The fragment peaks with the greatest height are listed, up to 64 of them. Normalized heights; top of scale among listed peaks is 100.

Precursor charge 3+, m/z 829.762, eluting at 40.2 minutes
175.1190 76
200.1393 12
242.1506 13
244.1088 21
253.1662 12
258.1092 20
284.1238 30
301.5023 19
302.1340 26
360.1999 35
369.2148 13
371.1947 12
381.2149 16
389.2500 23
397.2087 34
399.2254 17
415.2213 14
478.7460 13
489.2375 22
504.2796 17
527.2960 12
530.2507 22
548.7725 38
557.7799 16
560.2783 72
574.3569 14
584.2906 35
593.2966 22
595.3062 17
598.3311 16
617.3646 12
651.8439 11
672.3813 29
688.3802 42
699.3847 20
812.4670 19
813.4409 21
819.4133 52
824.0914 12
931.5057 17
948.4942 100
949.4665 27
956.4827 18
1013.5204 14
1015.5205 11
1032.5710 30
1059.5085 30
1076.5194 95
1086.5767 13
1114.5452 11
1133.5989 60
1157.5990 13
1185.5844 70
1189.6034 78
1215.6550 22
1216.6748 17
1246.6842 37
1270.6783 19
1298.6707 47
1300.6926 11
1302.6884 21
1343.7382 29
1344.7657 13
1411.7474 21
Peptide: LRQEATEQGTAIIQEMKAEGQR
Probability correct: 0.99
Chemical formula: C102H175N33O37S | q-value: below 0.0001 | From protein: ATP synthase subunit b (atpF, A0ABY6IEN9) | Position in protein: 91-112 | Precursor neutral mass: 2486.264 Da
Peak annotations: 175.1190 (y1), 200.1393 (internal KA), 242.1506 (internal IQ), 253.1662 (b2-NH3), 258.1092 (internal QE), 284.1238 (internal EAT-H2O), 302.1340 (internal EAT), 360.1999 (y3), 371.1947 (internal IQE), 478.7460 (b8^2+), 489.2375 (y4), 527.2960 (b4), 530.2507 (y9-NH3^2+), 548.7725 (b10-H2O^2+), 557.7799 (b10^2+), 560.2783 (y5), 584.2906 (b11-H2O^2+), 593.2966 (b11^2+), 595.3062 (y10^2+), 598.3311 (b5), 651.8439 (y11^2+), 688.3802 (y6), 699.3847 (b6), 819.4133 (y7), 824.0914 (prec-NH3^3+), 956.4827 (b8), 1013.5204 (b9), 1059.5085 (y9-NH3), 1076.5194 (y9), 1114.5452 (b10), 1157.5990 (a11), 1185.5844 (b11), 1189.6034 (y10), 1270.6783 (a12), 1298.6707 (b12), 1302.6884 (y11), 1411.7474 (b13)

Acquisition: The sample was sourced from Streptomyces peucetius subsp. caesius. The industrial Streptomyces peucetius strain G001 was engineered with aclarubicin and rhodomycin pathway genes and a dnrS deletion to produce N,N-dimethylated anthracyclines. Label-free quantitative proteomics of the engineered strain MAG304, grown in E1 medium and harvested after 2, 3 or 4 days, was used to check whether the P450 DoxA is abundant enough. Proteins were proteolysed with trypsin. Instrument = Q Exactive HF; fragmentation = HCD.